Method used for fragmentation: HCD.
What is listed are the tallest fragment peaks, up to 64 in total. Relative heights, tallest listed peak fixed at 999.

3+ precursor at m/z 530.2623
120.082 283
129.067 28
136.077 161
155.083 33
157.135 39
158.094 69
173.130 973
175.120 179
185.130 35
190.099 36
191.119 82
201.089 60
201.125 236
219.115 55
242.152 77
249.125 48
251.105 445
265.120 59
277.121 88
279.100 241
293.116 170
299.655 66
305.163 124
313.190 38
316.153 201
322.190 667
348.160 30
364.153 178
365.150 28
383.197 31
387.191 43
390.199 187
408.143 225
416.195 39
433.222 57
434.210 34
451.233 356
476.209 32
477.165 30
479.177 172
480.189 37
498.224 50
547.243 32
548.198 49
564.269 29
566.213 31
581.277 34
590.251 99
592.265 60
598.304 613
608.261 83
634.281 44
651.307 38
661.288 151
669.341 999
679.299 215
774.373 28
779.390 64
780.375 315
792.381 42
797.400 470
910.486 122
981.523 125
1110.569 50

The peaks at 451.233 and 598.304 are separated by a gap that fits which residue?
They sit 147.071 apart, and that matches phenylalanine (F) (residue mass 147.068).

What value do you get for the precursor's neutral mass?
1587.765 Da, obtained as 3 × (m/z − 1.00728).

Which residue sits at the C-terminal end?
R, that is, arginine.

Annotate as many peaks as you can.
immonium F 120.08
immonium Y 136.08
int(AL-CO) 157.14
y1-NH3 158.09
a2 173.13
y1 175.12
int(AL) 185.13
int(AF-CO) 191.12
int(EA) 201.09
b2 201.13
int(AF) 219.12
int(LQ) 242.15
int(FE-CO) 249.13
int(DY-CO) 251.11
int(YE-CO) 265.12
int(FE) 277.12
int(DY) 279.10
int(YE) 293.12
y4(2+) 299.66
y2-NH3 305.16
int(ALQ) 313.19
b3 316.15
y2 322.19
int(AFE) 348.16
int(YEA) 364.15
y6-H2O(2+) 390.20
int(DYE) 408.14
y3-H2O 433.22
y3-NH3 434.21
y3 451.23
y4-NH3 581.28
b5-H2O 590.25
y4 598.30
b5 608.26
a6 651.31
b6-H2O 661.29
y5 669.34
b6 679.30
b7-H2O 774.37
y6-H2O 779.39
y6-NH3 780.38
b7 792.38
y6 797.40
y7 910.49
y8 981.52
y9 1110.57

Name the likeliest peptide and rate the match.
SLDYEALQAFEFR
Confidence: secure, 99%

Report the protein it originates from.
Protocadherin beta-15 (PCDHB15, Q9Y5E8), residues 518 to 530 (shared; other genes: 8).

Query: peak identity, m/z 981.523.
The ion at m/z 981.523 is y8, corresponding to the last 8 residues (ALQAFEFR), charge 1+.

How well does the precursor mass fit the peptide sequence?
The m/z calculates to 530.2596, so the error is +5.1 ppm.

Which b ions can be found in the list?
b2, b3, b5, b6 and b7.